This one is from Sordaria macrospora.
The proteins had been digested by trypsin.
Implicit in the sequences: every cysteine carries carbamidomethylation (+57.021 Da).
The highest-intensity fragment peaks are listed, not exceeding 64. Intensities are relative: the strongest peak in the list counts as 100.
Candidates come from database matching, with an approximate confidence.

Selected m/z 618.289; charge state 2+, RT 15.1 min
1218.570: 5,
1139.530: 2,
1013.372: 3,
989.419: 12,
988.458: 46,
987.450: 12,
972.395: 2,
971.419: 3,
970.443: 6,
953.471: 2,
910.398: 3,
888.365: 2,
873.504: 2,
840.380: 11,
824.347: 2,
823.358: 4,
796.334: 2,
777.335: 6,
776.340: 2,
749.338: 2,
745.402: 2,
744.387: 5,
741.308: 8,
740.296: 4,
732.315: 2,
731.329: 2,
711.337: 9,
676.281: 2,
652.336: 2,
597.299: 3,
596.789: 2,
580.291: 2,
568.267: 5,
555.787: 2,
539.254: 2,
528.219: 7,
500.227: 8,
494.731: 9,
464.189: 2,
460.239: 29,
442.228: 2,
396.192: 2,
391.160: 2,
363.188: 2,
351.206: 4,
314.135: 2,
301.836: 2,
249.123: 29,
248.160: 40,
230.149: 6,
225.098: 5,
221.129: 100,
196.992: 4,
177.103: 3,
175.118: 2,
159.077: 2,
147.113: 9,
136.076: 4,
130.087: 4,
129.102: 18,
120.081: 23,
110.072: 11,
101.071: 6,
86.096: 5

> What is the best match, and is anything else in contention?
TFFENHPDTK, 99%

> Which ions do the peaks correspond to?
147.11 is y1; 248.16 is y2; 363.19 is y3; 460.24 is y4; 597.30 is y5; 711.34 is y6; 840.38 is y7; 987.45 is y8; 249.12 is b2; 396.19 is b3; 776.34 is b6; 129.10 is y1-H2O; 130.09 is y1-NH3; 230.15 is y2-H2O; 442.23 is y4-H2O; 823.36 is y7-NH3; 221.13 is a2; 314.14 is internal-PDT; 391.16 is internal-FEN; 464.19 is internal-NHPD; 528.22 is internal-FENH; 110.07 is imm(H); 120.08 is imm(F)

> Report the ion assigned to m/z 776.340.
At m/z 776.340: b6, corresponding to the first 6 residues (TFFENH), charge 1+.

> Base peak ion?
Ion a2 is the peak at m/z 221.129: the first 2 residues (TF), charge 1+, minus CO.